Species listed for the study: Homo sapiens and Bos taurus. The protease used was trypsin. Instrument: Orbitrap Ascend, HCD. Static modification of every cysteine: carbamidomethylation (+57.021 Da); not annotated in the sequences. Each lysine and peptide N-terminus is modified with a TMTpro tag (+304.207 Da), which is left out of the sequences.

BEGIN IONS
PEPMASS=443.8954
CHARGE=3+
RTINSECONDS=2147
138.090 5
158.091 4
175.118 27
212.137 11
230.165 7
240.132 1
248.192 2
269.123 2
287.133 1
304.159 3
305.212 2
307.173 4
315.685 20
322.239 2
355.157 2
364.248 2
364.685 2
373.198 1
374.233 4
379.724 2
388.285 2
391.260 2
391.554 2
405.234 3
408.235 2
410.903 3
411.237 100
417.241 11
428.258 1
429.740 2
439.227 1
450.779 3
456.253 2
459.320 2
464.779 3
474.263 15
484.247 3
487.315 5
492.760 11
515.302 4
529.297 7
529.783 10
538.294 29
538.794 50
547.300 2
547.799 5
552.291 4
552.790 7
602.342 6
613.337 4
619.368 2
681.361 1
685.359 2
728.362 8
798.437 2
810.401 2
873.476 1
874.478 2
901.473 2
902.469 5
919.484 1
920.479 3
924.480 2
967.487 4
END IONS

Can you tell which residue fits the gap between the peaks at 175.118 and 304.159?
The spacing of 129.041 matches glutamate (E), whose residue mass is 129.043.

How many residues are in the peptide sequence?
Residue count: 8.

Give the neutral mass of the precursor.
Using (m/z − 1.00728) × 3, the mass is 1328.664 Da.

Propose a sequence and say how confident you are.
S[Phospho]IDRGLER
Posterior probability: 99%

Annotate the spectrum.
175.118 [y1]; 304.159 [y2]; 417.241 [y3]; 474.263 [y4]; 315.685 [y5++]; 373.198 [y6++]; 429.740 [y7++]; 158.091 [y1-NH3]; 287.133 [y2-NH3]; 456.253 [y4-H2O]; 613.337 [y5-NH3]; 307.173 [y5-NH3++]; 728.362 [y6-NH3]; 364.685 [y6-NH3++]; 487.315 [b2-H3PO4]; 602.342 [b3-H3PO4]; 379.724 [b4-H3PO4++]; 408.235 [b5-H3PO4++]; 464.779 [b6-H3PO4++]; 529.297 [b7-H3PO4++]; 411.237 [p-H3PO4+++]; 305.212 [intact tag]

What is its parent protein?
Pre-mRNA-splicing factor 38B (PRPF38B, Q5VTL8, Homo sapiens), residues 320 to 327; number of other genes with the same peptide: 1.

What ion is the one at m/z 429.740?
m/z 429.740 is identified as y7++, representing the last 7 residues (IDRGLER), charge 2+.

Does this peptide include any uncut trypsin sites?
Yes: after R4 (1 in all).